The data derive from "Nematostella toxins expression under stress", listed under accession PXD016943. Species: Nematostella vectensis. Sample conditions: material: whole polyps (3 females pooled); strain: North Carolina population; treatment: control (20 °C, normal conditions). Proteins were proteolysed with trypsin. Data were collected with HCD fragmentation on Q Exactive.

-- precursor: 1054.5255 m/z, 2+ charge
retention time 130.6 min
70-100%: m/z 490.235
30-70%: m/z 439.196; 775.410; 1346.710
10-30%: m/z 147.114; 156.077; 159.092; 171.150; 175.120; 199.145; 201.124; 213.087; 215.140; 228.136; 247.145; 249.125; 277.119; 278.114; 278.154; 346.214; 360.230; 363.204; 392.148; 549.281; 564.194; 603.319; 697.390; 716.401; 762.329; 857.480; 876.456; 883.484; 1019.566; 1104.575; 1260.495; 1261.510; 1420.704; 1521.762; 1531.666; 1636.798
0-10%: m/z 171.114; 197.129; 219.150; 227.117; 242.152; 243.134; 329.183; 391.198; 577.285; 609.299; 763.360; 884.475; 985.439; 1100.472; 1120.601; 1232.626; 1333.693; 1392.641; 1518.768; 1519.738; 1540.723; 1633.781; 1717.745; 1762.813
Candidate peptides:
  VVFEDGDPETGFVLLPDMK - near certain
Modified residues: none | Formula: C96H146N20O31S | Theoretical neutral mass: 2107.0184 Da | Precursor mass error: +8.6 ppm | Intensity explained: 41% | Cleavages seen: 12 of 18 | Neutral mass: 2107.036 Da | Residues the ladder does not order: G6-D7, P8-E9, G11-V13, P16-D17
What each peak is: y1 = 147.114; y2 = 278.154; y4 = 490.235; y5 = 603.319; y6 = 716.401; y9 = 1019.566; y10 = 1120.601; y12 = 1346.710; y14 = 1518.768; y15 = 1633.781; y16 = 1762.813; b2 = 199.145; b3 = 346.214; b7 = 762.329; b13 = 1392.641; y11-NH3 = 1232.626; a2 = 171.150; internal FVL = 360.230; internal FED = 392.148